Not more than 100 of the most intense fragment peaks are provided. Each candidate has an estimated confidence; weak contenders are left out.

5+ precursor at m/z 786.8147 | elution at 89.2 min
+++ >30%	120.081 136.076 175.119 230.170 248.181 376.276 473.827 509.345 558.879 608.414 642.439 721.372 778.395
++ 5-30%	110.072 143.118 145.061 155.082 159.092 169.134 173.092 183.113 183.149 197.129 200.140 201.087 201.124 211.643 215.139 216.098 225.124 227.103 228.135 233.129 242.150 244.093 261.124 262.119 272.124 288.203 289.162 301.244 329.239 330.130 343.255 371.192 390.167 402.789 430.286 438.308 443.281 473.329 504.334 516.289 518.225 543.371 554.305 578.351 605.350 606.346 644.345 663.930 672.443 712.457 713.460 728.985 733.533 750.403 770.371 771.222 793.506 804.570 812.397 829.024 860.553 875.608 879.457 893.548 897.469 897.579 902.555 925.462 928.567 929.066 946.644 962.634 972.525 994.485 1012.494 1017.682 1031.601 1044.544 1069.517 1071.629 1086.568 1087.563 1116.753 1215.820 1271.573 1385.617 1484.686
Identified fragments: imm(F) at 120.08, imm(Y) at 136.08, int(SG) at 145.06, int(AE-CO) at 173.09, int(QV-CO) at 200.14, int(AE) at 201.09, int(NT) at 216.10, int(QV) at 228.14, tag ion at 230.17, int(LQ) at 242.15, int(NF) at 262.12, int(AEA) at 272.12, a1 at 301.24, b1 at 329.24, int(EAE) at 330.13, int(ELQ) at 371.19, y1 at 376.28, y3^2+ at 402.79, y4^2+ at 438.31, b2 at 443.28, y5^2+ at 473.83, y6^2+ at 509.35, y7^2+ at 558.88, a3 at 578.35, b3 at 606.35, y8^2+ at 608.41, y9-NH3^2+ at 663.93, y9^2+ at 672.44, y10^2+ at 728.99, y2 at 733.53, y11^2+ at 793.51, y3 at 804.57, y12^2+ at 829.02, y4 at 875.61, y13^2+ at 893.55, y14^2+ at 929.07, y5 at 946.64, b7-NH3 at 994.49, y6 at 1017.68, y7 at 1116.75, y8 at 1215.82
Interpretation: (tmt)-VNYNGFSGSDGGVNTNNFAEAELQVVAAAAK(tmt)K(tmt) - 99%
Mods: a TMT 6/10/11-plex tag on the N-terminus, a TMT 6/10/11-plex tag on K31 and a TMT 6/10/11-plex tag on K32
Elemental formula: C164[13C]12H276N43[15N]3O55
Error: -4.0 ppm
Cleavages seen: 17 of 31
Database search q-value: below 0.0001
Organism: Synechococcus elongatus
Measured neutral mass: 3929.037 Da

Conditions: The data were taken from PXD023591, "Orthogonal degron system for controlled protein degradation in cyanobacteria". The specimen is from Synechococcus elongatus PCC 7942 = FACHB-805. Sample details: strain: PCC 7942; method: TMT labelling, nanoLC-MS/MS Q Exactive HF-X, HCD DDA; mixed conditions: uninduced, 2 h induced, 4 h induced degron system (3 replicates each). Protease: trypsin.